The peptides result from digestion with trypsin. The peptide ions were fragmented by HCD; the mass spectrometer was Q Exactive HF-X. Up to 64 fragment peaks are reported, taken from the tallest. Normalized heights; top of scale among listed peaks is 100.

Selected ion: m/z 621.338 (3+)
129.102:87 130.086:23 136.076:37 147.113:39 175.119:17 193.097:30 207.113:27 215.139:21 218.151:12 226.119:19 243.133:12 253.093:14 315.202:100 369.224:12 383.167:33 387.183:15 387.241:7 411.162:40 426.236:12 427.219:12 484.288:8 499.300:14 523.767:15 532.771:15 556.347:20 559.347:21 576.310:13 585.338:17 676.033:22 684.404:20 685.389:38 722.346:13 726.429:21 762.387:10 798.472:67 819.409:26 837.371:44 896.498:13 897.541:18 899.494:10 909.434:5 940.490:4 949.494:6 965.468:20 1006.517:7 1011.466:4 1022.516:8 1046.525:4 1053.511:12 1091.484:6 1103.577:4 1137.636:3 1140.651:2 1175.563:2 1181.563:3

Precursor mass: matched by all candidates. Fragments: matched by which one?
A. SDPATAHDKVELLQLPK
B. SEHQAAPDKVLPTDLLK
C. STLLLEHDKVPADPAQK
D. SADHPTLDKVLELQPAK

SADHPTLDKVLELQPAK, labeled D. Matched ions (b and y): 1 for A, 1 for B, 1 for C and 14 for D.

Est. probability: 0.99
Peak assignments:
m/z 147.113: y1
m/z 218.151: y2
m/z 315.202: y3
m/z 556.347: y5
m/z 685.389: y6
m/z 798.472: y7
m/z 897.541: y8
m/z 1140.651: y10
m/z 726.429: y13++
m/z 411.162: b4
m/z 722.346: b7
m/z 837.371: b8
m/z 965.468: b9
m/z 532.771: b10++
m/z 129.102: y1-H2O
m/z 130.086: y1-NH3
m/z 426.236: y4-NH3
m/z 1046.525: b10-H2O
m/z 523.767: b10-H2O++
m/z 383.167: a4
m/z 215.139: int. TL
m/z 226.119: int. QP
m/z 243.133: int. LE
m/z 253.093: int. DH
m/z 427.219: int. PTLD
Apparently also in the isolation window: RLDVTVQSFGWSDRAK [z=3] - b4 484.288, y5 576.310, b5 585.338, b6 684.404, y6 762.387, y7 819.409, b8 899.494, y9 1053.511, y10 1181.563